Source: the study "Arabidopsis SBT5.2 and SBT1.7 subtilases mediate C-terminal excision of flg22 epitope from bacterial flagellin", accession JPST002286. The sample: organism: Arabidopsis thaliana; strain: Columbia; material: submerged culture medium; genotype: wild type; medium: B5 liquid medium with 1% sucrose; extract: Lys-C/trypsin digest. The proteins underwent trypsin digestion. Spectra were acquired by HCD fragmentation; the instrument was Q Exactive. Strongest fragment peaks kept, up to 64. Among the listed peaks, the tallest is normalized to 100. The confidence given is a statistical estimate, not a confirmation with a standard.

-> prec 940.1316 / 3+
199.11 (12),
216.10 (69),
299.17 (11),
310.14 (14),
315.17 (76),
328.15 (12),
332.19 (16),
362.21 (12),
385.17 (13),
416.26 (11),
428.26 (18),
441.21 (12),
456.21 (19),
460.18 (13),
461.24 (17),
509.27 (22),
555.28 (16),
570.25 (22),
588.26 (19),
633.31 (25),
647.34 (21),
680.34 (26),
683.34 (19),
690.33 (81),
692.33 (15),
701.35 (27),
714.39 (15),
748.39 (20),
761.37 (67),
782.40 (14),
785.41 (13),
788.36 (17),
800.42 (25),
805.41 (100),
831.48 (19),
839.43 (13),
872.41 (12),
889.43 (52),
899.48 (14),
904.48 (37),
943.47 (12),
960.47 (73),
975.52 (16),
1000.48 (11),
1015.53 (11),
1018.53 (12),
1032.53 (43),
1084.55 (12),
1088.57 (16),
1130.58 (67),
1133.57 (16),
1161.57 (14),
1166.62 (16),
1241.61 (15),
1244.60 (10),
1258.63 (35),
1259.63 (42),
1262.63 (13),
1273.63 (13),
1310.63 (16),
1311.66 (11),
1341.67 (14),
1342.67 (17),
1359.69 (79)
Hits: {"SGGGSLEIVVSETGWPTEGAVGTSVENAK": "very high"}
Molecular formula: C120H192N32O46
Bonds covered: 16 of 28
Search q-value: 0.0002
Assignments: 199.11 [internal PT]; 310.14 [internal PTE-18]; 315.17 [y3-17]; 328.15 [internal PTE]; 332.19 [y3]; 385.17 [internal PTEG]; 441.21 [b6-18]; 456.21 [internal PTEGA]; 461.24 [y4]; 555.28 [internal PTEGAV]; 570.25 [b7-18]; 588.26 [b7]; 647.34 [y6]; 680.34 [y14^2]; 683.34 [b8-18]; 701.35 [b8]; 748.39 [y7]; 782.40 [b9-18]; 800.42 [b9]; 805.41 [y8]; 899.48 [b10]; 904.48 [y9]; 975.52 [y10]; 1032.53 [y11]; 1161.57 [y12]; 1244.60 [y13-18]; 1262.63 [y13]; 1273.63 [b14]; 1341.67 [y14-18]; 1342.67 [y14-18 13C]; 1359.69 [y14]